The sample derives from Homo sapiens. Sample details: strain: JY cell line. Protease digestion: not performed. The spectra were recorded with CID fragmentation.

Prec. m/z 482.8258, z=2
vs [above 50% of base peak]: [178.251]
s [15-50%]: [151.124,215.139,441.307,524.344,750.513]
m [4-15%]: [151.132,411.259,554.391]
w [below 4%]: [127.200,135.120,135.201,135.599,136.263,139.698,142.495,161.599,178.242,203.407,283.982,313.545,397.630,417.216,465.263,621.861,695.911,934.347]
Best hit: SPLLLPVLL
Conf.: very low
Lower-ranked matches: LISPLLLPV (very low); ISPLLLPVL (very low)
More than one sequence is compatible with the scan.
Precursor neutral mass: 963.637 Da
Peak assignments (first sequence): 411.259 b4; 441.307 y4; 524.344 b5; 554.391 y5